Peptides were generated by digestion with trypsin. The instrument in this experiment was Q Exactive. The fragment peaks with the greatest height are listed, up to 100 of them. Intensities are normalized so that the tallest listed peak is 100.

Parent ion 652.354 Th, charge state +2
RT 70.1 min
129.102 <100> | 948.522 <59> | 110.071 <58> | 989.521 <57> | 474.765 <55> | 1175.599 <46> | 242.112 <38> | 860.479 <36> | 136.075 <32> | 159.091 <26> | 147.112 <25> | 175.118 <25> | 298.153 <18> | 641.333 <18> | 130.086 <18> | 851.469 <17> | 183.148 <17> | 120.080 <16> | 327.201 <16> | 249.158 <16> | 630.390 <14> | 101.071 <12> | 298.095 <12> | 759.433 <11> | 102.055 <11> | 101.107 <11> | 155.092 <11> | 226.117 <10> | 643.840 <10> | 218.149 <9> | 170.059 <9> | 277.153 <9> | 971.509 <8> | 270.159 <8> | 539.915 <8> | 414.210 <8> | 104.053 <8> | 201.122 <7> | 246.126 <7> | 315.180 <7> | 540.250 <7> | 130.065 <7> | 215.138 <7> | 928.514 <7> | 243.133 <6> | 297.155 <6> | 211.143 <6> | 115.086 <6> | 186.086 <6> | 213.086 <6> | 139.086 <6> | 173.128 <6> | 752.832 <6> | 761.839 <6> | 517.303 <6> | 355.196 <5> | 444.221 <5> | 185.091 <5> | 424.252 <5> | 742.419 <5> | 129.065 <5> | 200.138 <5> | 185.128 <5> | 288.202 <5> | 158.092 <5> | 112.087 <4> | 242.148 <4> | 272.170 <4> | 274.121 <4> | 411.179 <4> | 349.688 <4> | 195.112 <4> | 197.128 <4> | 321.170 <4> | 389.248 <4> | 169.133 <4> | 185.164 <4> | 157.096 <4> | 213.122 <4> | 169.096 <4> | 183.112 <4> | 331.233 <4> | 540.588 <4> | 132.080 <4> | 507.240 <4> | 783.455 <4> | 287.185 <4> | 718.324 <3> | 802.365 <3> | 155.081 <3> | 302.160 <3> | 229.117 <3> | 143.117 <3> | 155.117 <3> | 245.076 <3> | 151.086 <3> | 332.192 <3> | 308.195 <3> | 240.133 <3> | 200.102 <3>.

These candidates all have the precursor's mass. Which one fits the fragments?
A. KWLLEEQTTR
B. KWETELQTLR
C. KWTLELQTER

B

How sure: firm
Peak assignments:
101.071	imm Q
101.107	a1
102.055	imm E
112.087	imm R-NH3
158.092	y1-NH3
159.091	imm W
175.118	y1
287.185	a2
288.202	y2
298.153	b2-NH3
315.180	b2
389.248	y3
444.221	b3
517.303	y4
630.390	y5
643.840	precursor-NH3^2
759.433	y6
860.479	y7
971.509	y8-H2O
989.521	y8
1175.599	y9